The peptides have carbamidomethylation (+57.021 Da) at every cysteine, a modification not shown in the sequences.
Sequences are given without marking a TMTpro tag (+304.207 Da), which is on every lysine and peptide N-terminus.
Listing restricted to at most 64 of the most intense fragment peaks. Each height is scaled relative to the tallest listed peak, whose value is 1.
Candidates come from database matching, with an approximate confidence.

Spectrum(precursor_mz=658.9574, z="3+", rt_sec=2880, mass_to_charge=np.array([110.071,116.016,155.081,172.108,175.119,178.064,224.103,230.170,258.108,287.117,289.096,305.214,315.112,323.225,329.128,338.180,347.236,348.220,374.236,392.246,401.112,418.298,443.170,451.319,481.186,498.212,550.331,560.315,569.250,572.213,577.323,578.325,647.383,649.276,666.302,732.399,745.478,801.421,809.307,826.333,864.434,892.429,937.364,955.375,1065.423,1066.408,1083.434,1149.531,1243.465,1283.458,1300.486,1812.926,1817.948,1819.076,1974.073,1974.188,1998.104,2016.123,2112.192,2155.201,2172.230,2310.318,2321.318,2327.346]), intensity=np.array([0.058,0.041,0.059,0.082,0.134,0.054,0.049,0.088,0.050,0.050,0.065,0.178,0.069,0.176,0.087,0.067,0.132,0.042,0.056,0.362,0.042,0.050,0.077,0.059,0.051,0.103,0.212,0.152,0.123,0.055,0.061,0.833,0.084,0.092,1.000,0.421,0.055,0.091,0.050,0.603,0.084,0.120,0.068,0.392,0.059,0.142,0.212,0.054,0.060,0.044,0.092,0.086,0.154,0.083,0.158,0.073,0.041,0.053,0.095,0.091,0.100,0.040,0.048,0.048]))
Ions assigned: 155.081 -> int PG, 175.119 -> y1, 258.108 -> int QE, 289.096 -> int CQ, 305.214 -> whole tag, 315.112 -> int PGC, 329.128 -> int CPA, 338.180 -> y2, 392.246 -> b1, 443.170 -> int PGCQ, 481.186 -> y3-NH3, 498.212 -> y3, 550.331 -> a2, 560.315 -> b2-H2O, 569.250 -> y4, 572.213 -> int PGCQE, 578.325 -> b2, 647.383 -> a3, 649.276 -> y5-NH3, 666.302 -> y5, 732.399 -> b4, 809.307 -> y6-NH3, 826.333 -> y6, 864.434 -> a5, 892.429 -> b5, 937.364 -> y7-H2O, 955.375 -> y7, 1065.423 -> y8-H2O, 1066.408 -> y8-NH3, 1083.434 -> y8, 1149.531 -> b7, 1243.465 -> y9, 1283.458 -> y10-NH3, 1300.486 -> y10
Rank 1: SWPGCQECPACYR [99%]
Theoretical neutral mass: 1973.8507 Da | Error: -0.2 ppm | Intensity explained: 73% | Backbone bonds with an ion: 12 of 12 | Organism: Rattus norvegicus | Observed mass: 1973.850 Da | Order not fixed by the main ion series: none

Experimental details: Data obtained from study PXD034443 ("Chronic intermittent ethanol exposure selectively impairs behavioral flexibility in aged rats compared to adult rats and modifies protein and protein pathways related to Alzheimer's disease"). The sample analysed here came from Rattus norvegicus. Conditions of this sample: material: hippocampus; time: young adult (8 weeks old at start); tmt mix: ethanol gavage and water gavage rats; fraction: 24. Proteolysis: trypsin. Instrument of acquisition: Q Exactive HF.